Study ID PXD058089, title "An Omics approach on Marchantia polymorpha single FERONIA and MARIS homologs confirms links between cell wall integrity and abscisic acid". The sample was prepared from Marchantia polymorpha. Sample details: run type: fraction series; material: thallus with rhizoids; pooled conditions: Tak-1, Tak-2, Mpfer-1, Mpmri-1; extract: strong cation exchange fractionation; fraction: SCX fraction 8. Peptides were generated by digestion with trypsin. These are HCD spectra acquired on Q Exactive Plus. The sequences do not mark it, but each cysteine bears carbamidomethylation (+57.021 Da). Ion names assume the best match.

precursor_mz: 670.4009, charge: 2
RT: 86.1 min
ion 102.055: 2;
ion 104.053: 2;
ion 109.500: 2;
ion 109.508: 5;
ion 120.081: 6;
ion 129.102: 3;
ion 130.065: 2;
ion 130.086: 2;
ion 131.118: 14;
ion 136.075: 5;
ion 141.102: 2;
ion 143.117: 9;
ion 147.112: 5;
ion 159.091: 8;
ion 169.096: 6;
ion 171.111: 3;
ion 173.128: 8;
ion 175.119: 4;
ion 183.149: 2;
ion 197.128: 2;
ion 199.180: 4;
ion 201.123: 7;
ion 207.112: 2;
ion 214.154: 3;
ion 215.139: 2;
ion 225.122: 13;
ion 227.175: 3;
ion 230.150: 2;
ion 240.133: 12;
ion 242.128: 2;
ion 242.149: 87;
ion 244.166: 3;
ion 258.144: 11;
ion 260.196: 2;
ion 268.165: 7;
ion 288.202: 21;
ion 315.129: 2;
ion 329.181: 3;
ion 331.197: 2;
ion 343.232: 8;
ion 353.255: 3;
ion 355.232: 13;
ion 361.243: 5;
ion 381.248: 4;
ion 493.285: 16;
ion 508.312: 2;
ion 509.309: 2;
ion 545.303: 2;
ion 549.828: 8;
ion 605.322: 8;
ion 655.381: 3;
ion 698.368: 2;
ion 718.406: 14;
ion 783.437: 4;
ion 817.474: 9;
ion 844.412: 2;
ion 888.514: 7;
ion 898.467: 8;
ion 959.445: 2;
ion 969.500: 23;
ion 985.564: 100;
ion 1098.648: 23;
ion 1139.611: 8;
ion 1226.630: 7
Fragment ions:
mz,ion
175.119,y_1+
288.202,y_2+
605.322,y_5+
718.406,y_6+
817.474,y_7+
888.514,y_8+
985.564,y_9+
493.285,y_9++
1098.648,y_10+
549.828,y_10++
242.149,b_2+
355.232,b_3+
225.122,b_2-NH3+
214.154,a_2+
141.102,PA-CO internal
143.117,AV-CO internal
169.096,PA internal
171.111,AV internal
197.128,IT-H2O internal
215.139,IT internal
268.165,PAV internal
381.248,LPAV internal
Peptide call: LQLPAVITTDLR (prob. 0.99)
Molecular formula: C60H106N16O18
Monoisotopic mass: 1338.7871 Da
Mass error: +0.1 ppm
Matched intensity: 64%
Cleavages seen: 8 of 11
Neutral mass: 1338.787 Da
Residues whose order the peaks leave open: L1-Q2, T8-D10
Probably mixed in: LSGIADQFFTIK (2+, m/z 670.37): y_1+ 147.112, b_2+ 201.123, b_3+ 258.144, y_2+ 260.196, y_3+ 361.243, y_4+ 508.312, y_5+ 655.381, y_6+ 783.437, y_7+ 898.467, y_8+ 969.500, y_10+ 1139.611, y_11+ 1226.630